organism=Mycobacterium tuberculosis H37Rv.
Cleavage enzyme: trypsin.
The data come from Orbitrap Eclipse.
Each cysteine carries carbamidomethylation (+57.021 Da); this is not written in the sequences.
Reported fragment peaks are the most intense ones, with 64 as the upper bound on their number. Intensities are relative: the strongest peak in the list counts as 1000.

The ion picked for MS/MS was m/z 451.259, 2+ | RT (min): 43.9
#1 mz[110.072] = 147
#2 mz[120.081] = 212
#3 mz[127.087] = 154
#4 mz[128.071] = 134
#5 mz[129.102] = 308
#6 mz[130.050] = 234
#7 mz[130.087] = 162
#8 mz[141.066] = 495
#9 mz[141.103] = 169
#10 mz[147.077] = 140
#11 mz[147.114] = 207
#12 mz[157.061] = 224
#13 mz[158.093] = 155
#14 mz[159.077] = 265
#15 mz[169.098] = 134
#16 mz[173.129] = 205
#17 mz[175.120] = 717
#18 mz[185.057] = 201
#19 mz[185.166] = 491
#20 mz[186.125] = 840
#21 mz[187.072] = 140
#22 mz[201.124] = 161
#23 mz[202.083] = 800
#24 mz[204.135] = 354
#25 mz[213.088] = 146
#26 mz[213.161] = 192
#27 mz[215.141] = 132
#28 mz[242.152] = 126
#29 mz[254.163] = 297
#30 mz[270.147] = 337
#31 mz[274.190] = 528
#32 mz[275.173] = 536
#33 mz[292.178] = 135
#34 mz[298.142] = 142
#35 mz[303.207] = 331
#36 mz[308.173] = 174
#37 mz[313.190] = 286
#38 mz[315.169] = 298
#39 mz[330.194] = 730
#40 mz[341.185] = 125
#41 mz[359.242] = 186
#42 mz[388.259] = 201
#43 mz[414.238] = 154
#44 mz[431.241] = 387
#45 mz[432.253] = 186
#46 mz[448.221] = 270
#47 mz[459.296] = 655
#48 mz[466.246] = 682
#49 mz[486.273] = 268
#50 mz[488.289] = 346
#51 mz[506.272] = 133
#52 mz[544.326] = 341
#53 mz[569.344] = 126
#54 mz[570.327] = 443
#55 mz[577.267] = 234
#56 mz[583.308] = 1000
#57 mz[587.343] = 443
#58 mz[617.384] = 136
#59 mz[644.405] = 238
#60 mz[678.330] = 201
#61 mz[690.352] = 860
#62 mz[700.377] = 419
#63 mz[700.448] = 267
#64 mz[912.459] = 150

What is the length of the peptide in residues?
9 residues in total.

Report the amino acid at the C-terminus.
Lysine (K)

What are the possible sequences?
{"SNLQALAGK": "99%"}

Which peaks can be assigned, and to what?
147.114 y1; 204.135 y2; 275.173 y3; 388.259 y4; 459.296 y5; 700.448 y7; 202.083 b2; 315.169 b3; 129.102 y1-18; 130.087 y1-17; 186.125 y2-18; 570.327 y6-17; 185.057 b2-17; 298.142 b3-17; 242.152 int LAG; 313.190 int LQA

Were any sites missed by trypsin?
Zero.